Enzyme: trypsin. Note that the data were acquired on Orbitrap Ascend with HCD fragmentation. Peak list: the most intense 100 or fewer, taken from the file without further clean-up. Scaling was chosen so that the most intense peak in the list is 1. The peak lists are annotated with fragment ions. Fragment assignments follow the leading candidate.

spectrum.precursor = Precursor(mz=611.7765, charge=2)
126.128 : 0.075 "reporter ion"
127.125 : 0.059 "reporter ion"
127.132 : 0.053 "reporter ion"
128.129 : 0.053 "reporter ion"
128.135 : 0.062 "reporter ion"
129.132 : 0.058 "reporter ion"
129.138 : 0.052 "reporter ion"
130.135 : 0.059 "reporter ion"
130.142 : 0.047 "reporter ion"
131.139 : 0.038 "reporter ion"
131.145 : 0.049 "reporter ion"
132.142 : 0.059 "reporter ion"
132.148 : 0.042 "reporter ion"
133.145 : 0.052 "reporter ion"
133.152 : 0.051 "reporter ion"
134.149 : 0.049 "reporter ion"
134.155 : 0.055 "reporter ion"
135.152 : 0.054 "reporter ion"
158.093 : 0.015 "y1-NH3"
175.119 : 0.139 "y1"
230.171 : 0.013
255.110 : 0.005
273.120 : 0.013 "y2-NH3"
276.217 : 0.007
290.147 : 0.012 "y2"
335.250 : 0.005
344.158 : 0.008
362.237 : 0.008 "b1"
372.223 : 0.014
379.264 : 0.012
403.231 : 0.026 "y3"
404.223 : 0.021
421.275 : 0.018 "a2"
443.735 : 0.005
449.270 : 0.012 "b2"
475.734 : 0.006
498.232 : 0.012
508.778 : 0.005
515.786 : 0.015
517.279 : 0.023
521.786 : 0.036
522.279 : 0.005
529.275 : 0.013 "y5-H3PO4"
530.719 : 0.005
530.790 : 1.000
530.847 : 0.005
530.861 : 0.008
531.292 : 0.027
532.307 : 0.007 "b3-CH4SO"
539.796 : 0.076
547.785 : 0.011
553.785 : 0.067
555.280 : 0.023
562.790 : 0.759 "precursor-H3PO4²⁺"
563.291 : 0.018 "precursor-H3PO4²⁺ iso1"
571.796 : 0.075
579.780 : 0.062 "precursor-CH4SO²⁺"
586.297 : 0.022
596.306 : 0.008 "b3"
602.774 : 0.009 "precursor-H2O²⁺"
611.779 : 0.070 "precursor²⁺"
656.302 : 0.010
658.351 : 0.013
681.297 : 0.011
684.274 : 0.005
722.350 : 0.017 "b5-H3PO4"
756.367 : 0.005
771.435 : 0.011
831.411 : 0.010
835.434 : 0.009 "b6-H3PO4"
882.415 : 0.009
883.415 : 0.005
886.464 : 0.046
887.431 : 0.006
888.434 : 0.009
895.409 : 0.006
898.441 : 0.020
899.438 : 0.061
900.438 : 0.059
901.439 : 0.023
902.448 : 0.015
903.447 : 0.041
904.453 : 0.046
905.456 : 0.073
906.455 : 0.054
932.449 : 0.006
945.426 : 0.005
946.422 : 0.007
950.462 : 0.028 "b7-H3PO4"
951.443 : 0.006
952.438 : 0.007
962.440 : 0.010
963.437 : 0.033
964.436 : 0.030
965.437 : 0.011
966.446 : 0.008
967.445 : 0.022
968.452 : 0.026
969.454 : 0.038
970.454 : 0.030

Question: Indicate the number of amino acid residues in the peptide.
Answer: 8 residues long.

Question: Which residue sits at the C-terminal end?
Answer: The residue is arginine (R).

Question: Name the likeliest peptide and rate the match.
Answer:
- [TMTpro]-GSM[Oxidation]GS[Phospho]LDR (prob. 0.98)

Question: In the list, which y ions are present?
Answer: y1, y2 and y3.

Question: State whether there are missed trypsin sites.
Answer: Zero missed sites.

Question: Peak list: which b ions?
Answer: b1, b2 and b3.